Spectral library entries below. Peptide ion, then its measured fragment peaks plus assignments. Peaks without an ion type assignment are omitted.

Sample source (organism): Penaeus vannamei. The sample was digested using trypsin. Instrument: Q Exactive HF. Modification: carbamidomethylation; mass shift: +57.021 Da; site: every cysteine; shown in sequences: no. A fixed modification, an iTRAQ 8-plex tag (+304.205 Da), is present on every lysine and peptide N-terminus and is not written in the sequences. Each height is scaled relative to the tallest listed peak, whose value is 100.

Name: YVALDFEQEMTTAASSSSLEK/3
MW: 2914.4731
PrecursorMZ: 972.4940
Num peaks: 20
104.053 25 imm(M)
136.076 30 imm(Y)
240.097 20 int. EQ-H2O
258.108 56 int. EQ
451.315 100 y1
468.273 56 b1
567.342 56 b2
580.361 52 y2
638.378 45 b3
693.445 23 y3
751.464 56 b4
780.472 33 y4
866.492 79 b5
954.536 33 y6
1013.559 41 b6
1041.572 51 y7
1112.608 43 y8
1142.603 55 b7
1270.658 24 b8
1399.699 34 b9
Confidence in the match: 99%

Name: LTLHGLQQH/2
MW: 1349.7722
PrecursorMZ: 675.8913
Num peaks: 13
110.071 100 imm(H)
156.077 73 y1
267.107 21 y2-NH3
395.169 12 y3-NH3
413.755 39 b5++
418.293 31 b1
470.291 18 b6++
519.344 15 b2
534.337 21 b7++
632.429 17 b3
769.479 15 b4
826.512 13 b5
939.586 14 b6
Confidence in the match: 99%

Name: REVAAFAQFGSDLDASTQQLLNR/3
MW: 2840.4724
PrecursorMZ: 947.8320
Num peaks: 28
101.071 22 imm(Q)
175.119 29 y1
289.162 17 y2
380.731 14 b4++
402.247 25 y3
416.251 37 b5++
489.786 57 b6++
515.330 16 y4
525.304 61 b7++
589.334 100 b8++
643.387 20 y5
691.379 13 b10++
771.449 14 y6
792.408 29 b12++
831.497 34 b5
872.495 20 y7
906.465 16 b14++
950.568 11 a6
959.529 32 y8
978.569 25 b6
1021.611 20 a7
1030.563 51 y9
1049.603 42 b7
1145.589 40 y10
1149.672 14 a8
1177.661 27 b8
1258.676 17 y11
1517.751 25 y14
Confidence in the match: 99%

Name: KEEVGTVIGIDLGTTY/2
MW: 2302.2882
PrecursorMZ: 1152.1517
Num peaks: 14
136.075 18 imm(Y)
283.128 16 y2
286.138 16 int. EVG
399.224 13 int. IGID
732.945 51 b8++
737.510 17 b1
761.455 78 b9++
817.998 20 b10++
875.510 100 b11++
932.054 11 b12++
995.594 13 b3
1094.667 13 b4
1351.798 18 b7
1464.891 14 b8
Confidence in the match: 99%